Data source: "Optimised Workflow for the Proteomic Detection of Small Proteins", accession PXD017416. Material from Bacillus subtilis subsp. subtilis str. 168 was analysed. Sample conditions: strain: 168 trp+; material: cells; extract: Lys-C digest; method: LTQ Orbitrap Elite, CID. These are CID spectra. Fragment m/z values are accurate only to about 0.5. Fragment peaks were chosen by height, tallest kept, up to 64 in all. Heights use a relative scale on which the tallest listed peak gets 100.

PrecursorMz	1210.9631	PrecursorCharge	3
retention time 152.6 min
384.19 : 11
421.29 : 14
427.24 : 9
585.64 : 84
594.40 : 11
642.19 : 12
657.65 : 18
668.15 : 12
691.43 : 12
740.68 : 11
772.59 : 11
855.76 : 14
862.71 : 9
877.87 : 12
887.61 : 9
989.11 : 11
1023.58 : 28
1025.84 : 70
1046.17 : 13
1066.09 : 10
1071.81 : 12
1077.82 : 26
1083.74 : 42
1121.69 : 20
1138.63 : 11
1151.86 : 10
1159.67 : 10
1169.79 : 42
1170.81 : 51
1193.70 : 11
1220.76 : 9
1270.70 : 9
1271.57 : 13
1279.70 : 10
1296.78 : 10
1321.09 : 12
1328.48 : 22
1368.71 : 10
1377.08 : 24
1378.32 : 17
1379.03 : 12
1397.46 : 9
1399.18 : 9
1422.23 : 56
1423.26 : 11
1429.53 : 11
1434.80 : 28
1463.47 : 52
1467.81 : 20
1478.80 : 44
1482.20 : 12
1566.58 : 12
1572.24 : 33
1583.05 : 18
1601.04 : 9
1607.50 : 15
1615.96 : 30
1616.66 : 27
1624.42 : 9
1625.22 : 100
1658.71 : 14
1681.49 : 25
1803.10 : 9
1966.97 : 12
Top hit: (+43.01)-LNIPIIGIVDTNC(+57.02)DPDEIDVVIPANDDAIRAVK
Estimated confidence: 30%
Neutral mass: 3629.867 Da
Ions assigned:
657.65 → y(6)
772.59 → y(7)
887.61 → y(8)
1169.79 → y(11)
585.64 → y(11)^2
642.19 → y(12)^2
691.43 → y(13)^2
1025.84 → y(19)^2
1270.70 → y(23)^2
1328.48 → y(24)^2
1624.42 → y(30)^2
384.19 → b(3)
594.40 → b(5)
1368.71 → y(25)-H2O^2
1478.80 → b(27)-H2O^2